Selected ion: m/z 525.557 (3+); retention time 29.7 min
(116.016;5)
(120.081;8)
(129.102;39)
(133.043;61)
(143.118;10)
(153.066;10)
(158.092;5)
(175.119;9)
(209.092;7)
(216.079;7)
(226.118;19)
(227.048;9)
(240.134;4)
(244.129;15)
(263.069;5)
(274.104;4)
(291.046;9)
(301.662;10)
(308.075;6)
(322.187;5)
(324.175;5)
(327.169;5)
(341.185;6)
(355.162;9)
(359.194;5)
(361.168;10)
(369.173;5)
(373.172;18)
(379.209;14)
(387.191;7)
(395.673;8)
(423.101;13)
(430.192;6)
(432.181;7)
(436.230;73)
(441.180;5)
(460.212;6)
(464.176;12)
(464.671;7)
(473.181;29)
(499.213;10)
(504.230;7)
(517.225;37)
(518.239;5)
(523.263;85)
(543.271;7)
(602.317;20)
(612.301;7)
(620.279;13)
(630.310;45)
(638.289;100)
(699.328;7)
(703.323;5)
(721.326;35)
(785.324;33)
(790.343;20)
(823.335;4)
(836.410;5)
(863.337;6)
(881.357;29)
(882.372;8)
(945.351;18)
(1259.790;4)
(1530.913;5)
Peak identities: y1 at 175.119, y2 at 322.187, y3 at 379.209, y4 at 436.230, y5 at 523.263, y6 at 638.289, y7 at 785.324, y8 at 945.351, y8^2 at 473.181, b2 at 244.129, b3 at 373.172, b5 at 517.225, b6 at 630.310, b7 at 790.343, b7^2 at 395.673, y1-17 at 158.092, y6-18 at 620.279, y7-64 at 721.326, y8-64 at 881.357, y8-64^2 at 441.180, y8-18^2 at 464.176, y8-17^2 at 464.671, b2-18 at 226.118, b3-18 at 355.162, b5-18 at 499.213, b6-18 at 612.301, a6 at 602.317, M[Oxidation]D internal at 263.069, ESG internal at 274.104, C[Carbamidomethyl]M[Oxidation] internal at 308.075, C[Carbamidomethyl]M[Oxidation]D internal at 423.101, imm(F) at 120.081, imm(C(cam)) at 133.043
Plausible peptides:
1. DKESGIC[Carbamidomethyl]M[Oxidation]DSGGFR - 99%
Calculated mass: 1573.6501 Da
Explained intensity: 77%
Organism: Homo sapiens
Neutral mass: 1573.649 Da

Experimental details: organism=Homo sapiens. The enzyme used for digestion was trypsin. Fragmented by HCD.